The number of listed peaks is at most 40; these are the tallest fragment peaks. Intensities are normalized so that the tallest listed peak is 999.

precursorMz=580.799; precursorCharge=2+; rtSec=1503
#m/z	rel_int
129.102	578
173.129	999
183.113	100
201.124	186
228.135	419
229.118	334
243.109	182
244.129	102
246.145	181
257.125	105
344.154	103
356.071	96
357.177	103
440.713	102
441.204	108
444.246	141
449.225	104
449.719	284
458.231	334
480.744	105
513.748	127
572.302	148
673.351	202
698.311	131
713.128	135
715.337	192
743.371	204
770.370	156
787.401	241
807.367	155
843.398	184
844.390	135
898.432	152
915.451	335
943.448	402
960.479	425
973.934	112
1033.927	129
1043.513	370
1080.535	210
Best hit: SLKDQTNQQV [0.99]
PTMs: none
Formula: C47H81N15O19
Calculated monoisotopic mass: 1159.5833 Da
Matched intensity: 72%
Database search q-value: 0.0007
Protein match: Protein SCAF11 (SCAF11, Q99590)
Taxon: Homo sapiens
Observed mass: 1159.583 Da
Residues whose order the peaks leave open: S1-L2, K3-D4
Ion assignments: a2 = 173.129, b2-H2O = 183.113, b2 = 201.124, y2-H2O = 228.135, y2-NH3 = 229.118, int. NQ = 243.109, int. KD = 244.129, y2 = 246.145, int. QQ = 257.125, int. QTN = 344.154, y3-NH3 = 357.177, b4 = 444.246, b8-H2O^2+ = 449.225, b8-NH3^2+ = 449.719, b8^2+ = 458.231, y8^2+ = 480.744, b9-NH3^2+ = 513.748, b5 = 572.302, b6 = 673.351, b7-NH3 = 770.370, b7 = 787.401, b8-NH3 = 898.432, b8 = 915.451, y8-NH3 = 943.448, y8 = 960.479, b9 = 1043.513

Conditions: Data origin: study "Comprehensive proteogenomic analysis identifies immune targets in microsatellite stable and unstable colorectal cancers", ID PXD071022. The sample is from Homo sapiens. The sample: material: primary tumor tissue (colon); clinical group: colorectal adenocarcinoma; extract: HLA class I peptides (W6/32 immunoprecipitation). Protease treatment was omitted before the peptides were measured. The instrument in this experiment was Orbitrap Ascend.